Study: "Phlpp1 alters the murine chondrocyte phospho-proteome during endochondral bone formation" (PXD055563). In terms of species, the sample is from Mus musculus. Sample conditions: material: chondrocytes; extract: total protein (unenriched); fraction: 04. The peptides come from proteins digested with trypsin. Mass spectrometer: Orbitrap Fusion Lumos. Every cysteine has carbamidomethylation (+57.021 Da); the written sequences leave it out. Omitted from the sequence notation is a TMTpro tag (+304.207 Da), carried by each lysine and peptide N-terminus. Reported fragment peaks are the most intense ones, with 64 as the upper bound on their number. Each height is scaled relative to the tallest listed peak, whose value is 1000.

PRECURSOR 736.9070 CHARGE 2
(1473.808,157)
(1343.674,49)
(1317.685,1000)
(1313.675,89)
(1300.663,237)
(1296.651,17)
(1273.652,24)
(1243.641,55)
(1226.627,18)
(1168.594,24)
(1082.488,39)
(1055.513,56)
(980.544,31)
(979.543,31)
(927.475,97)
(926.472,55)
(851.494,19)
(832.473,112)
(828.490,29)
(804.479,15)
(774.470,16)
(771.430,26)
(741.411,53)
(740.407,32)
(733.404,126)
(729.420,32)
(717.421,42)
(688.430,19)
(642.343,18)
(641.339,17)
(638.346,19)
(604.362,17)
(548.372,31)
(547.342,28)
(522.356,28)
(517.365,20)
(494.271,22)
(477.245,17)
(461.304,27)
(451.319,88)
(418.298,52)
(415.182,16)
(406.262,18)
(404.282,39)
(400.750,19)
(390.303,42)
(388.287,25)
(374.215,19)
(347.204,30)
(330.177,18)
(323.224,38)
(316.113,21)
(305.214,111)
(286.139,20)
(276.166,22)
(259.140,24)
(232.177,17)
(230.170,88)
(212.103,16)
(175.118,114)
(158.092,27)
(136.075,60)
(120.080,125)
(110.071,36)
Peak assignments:
- imm. F, 120.080
- y1-NH3, 158.092
- y1, 175.118
- y2-NH3, 259.140
- y2, 276.166
- int GEV, 286.139
- cleaved tag, 305.214
- int EGE, 316.113
- y3-NH3, 330.177
- y3, 347.204
- a1, 390.303
- int EGEV, 415.182
- b1, 418.298
- y4-NH3, 477.245
- y4, 494.271
- b2, 547.342
- b3, 604.362
- y5, 641.339
- b4, 733.404
- y6, 740.407
- a5, 804.479
- b5, 832.473
- y8, 926.472
- b6, 979.543
- b6 isotope, 980.544
- y9, 1055.513
Proposed peptide: LEGEVFFATR
Assignment confidence: 99%
PTMs: only the fixed ones
Chemical formula: C62[13C]7H106N14[15N]2O19
Theoretical neutral mass: 1471.7996 Da
Bonds covered: 9 of 9
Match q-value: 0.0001
From protein: Aggrecan core protein (Acan, Q61282)
Protein's organism: Mus musculus